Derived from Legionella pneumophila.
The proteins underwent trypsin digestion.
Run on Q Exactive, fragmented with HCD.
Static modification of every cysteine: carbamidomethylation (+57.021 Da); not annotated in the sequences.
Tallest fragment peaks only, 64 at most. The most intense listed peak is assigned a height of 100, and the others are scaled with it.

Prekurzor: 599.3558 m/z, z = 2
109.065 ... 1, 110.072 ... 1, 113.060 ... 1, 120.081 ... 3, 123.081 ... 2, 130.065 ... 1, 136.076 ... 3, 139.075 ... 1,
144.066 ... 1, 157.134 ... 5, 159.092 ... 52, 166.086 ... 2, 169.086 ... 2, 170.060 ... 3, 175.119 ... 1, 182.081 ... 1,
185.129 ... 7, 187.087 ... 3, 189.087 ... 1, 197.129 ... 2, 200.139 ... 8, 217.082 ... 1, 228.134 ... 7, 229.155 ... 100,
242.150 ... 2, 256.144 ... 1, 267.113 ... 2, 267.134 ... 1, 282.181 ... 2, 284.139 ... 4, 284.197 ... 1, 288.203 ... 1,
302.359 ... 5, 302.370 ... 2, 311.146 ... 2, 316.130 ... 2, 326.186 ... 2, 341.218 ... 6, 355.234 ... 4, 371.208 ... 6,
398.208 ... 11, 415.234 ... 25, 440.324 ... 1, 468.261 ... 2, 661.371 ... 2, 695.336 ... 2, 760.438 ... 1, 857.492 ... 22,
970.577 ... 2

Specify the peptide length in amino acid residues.
Number of residues: 10.

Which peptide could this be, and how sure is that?
NLLPVMIELR (0.99)

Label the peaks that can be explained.
175.119 → y1
200.139 → a2
228.134 → b2
288.203 → y2
341.218 → b3
661.371 → y5
760.438 → y6
857.492 → y7
970.577 → y8

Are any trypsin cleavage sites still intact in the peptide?
None were missed.

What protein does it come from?
NADH-quinone oxidoreductase subunit C (nuoC, Q5ZRU0), residues 37 to 46.

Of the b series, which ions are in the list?
b2 and b3.

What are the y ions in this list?
y1, y2, y5, y6, y7 and y8.